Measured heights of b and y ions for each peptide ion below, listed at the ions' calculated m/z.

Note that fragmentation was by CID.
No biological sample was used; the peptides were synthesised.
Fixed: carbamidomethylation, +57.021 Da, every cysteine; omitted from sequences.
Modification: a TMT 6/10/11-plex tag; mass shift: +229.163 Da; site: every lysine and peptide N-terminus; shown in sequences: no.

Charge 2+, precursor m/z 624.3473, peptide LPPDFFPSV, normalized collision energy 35
ion at 205.12, 20 = y2
ion at 302.17, 560 = y3
ion at 343.25, 40 = b1
ion at 449.24, 80 = y4
ion at 537.36, 20 = b3
ion at 596.31, 80 = y5
ion at 652.39, 20 = b4
ion at 799.46, 100 = b5
ion at 905.44, 40 = y8
ion at 946.52, 1000 = b6

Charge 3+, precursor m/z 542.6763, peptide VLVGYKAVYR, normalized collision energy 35
ion at 175.12, 118 = y1
ion at 329.24, 250 = b1
ion at 338.18, 66 = y2
ion at 433.28, 118 = y5²⁺
ion at 437.25, 53 = y3
ion at 442.32, 382 = b2
ion at 508.29, 237 = y4
ion at 514.81, 434 = y6²⁺
ion at 559.87, 263 = b6²⁺
ion at 592.85, 211 = y8²⁺
ion at 595.39, 710 = b7²⁺
ion at 598.41, 118 = b4
ion at 644.92, 1000 = b8²⁺
ion at 649.40, 697 = y9²⁺
ion at 726.45, 803 = b9²⁺
ion at 761.48, 79 = b5
ion at 865.55, 39 = y5
ion at 1028.61, 13 = y6
ion at 1085.63, 26 = y7
ion at 1297.78, 13 = y9

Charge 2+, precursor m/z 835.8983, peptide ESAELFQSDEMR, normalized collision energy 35
ion at 306.16, 458 = y2
ion at 359.21, 479 = b1
ion at 383.16, 21 = y6²⁺
ion at 435.20, 521 = y3
ion at 446.24, 188 = b2
ion at 513.24, 208 = y8²⁺
ion at 517.28, 146 = b3
ion at 550.23, 167 = y4
ion at 577.76, 62 = y9²⁺
ion at 637.26, 125 = y5
ion at 646.32, 1000 = b4
ion at 656.80, 42 = y11²⁺
ion at 759.41, 792 = b5
ion at 765.32, 208 = y6
ion at 906.48, 417 = b6
ion at 912.39, 333 = y7
ion at 1025.47, 521 = y8
ion at 1034.54, 417 = b7
ion at 1121.57, 104 = b8
ion at 1154.51, 208 = y9
ion at 1225.55, 167 = y10
ion at 1236.59, 854 = b9
ion at 1312.58, 438 = y11
ion at 1365.64, 458 = b10
ion at 1496.68, 146 = b11

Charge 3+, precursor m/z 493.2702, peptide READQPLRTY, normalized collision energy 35
ion at 182.08, 10 = y1
ion at 258.16, 30 = b2²⁺
ion at 283.13, 10 = y2
ion at 293.68, 20 = b3²⁺
ion at 325.19, 20 = y5²⁺
ion at 351.19, 1000 = b4²⁺
ion at 415.22, 100 = b5²⁺
ion at 439.23, 360 = y3
ion at 463.75, 10 = b6²⁺
ion at 520.29, 30 = b7²⁺
ion at 552.31, 10 = y4
ion at 649.37, 110 = y5
ion at 701.38, 20 = b4
ion at 777.43, 190 = y6

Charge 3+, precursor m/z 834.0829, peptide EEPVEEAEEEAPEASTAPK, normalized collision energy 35
ion at 359.21, 10 = b1
ion at 376.28, 100 = y1
ion at 473.33, 1000 = y2
ion at 488.26, 20 = b2
ion at 515.29, 90 = y8²⁺
ion at 544.37, 260 = y3
ion at 550.81, 20 = y9²⁺
ion at 585.31, 10 = b3
ion at 645.41, 90 = y4
ion at 679.85, 10 = y11²⁺
ion at 684.38, 40 = b4
ion at 732.45, 90 = y5
ion at 744.38, 30 = y12²⁺
ion at 803.48, 50 = y6
ion at 813.42, 120 = b5
ion at 942.46, 30 = b6
ion at 958.47, 10 = y16²⁺
ion at 1013.50, 40 = b7
ion at 1029.58, 130 = y8
ion at 1100.61, 20 = y9
ion at 1142.54, 40 = b8
ion at 1271.58, 20 = b9
ion at 1400.63, 60 = b10
ion at 1471.66, 220 = b11

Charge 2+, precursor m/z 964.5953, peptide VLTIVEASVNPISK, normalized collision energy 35
ion at 329.24, 170 = b1
ion at 376.28, 140 = y1
ion at 442.32, 240 = b2
ion at 463.31, 290 = y2
ion at 543.37, 470 = b3
ion at 576.39, 40 = y3
ion at 656.45, 590 = b4
ion at 673.44, 1000 = y4
ion at 755.52, 580 = b5
ion at 787.49, 960 = y5
ion at 884.57, 770 = b6
ion at 886.56, 370 = y6
ion at 973.59, 400 = y7
ion at 1042.63, 340 = b8
ion at 1044.63, 590 = y8
ion at 1141.70, 70 = b9
ion at 1173.67, 560 = y9
ion at 1255.75, 600 = b10
ion at 1272.74, 770 = y10
ion at 1352.80, 20 = b11
ion at 1385.82, 270 = y11
ion at 1465.88, 90 = b12
ion at 1486.87, 280 = y12
ion at 1552.91, 60 = b13
ion at 1599.95, 290 = y13

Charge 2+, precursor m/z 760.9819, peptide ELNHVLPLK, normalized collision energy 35
ion at 359.21, 90 = b1
ion at 376.28, 230 = y1
ion at 472.30, 80 = b2
ion at 489.36, 50 = y2
ion at 586.34, 1000 = b3
ion at 699.50, 540 = y4
ion at 723.40, 340 = b4
ion at 798.57, 150 = y5
ion at 822.47, 420 = b5
ion at 935.55, 620 = b6
ion at 1032.60, 20 = b7
ion at 1049.67, 70 = y7
ion at 1145.69, 90 = b8
ion at 1162.75, 60 = y8